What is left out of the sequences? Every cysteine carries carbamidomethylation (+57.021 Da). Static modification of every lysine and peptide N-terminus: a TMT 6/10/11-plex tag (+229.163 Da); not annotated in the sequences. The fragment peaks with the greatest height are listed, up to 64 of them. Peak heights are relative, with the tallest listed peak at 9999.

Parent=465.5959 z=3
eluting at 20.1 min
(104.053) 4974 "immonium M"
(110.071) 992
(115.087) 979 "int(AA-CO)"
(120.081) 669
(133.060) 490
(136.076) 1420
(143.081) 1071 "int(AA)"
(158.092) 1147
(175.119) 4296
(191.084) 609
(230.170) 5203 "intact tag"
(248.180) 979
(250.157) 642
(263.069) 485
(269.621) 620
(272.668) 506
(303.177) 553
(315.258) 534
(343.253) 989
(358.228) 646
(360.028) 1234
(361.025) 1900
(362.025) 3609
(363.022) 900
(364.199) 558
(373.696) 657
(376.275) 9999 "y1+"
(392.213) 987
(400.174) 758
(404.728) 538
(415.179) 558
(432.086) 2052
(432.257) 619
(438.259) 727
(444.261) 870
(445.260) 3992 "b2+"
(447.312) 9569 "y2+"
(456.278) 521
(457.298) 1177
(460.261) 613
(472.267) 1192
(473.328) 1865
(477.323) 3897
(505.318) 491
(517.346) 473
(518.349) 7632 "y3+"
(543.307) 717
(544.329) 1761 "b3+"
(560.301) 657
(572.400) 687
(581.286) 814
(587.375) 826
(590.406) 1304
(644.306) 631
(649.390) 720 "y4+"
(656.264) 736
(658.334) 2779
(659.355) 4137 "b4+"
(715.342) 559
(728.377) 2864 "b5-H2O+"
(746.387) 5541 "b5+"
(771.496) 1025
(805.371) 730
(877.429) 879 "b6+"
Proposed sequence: SQVDSMAAK (99%)
Theoretical neutral mass: 1393.7641 Da; Error: +1.3 ppm; Share of listed intensity explained: 53%; Protein's organism: Oceanidesulfovibrio marinus; Observed mass: 1393.766 Da

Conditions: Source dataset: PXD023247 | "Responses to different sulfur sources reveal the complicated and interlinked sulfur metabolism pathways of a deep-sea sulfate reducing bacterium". This sample is of Oceanidesulfovibrio marinus origin. Sample details: run type: fraction series; strain: CS1; material: cells. Proteolysis was carried out with trypsin. The peptide ions were fragmented by HCD; the mass spectrometer was Q Exactive Plus.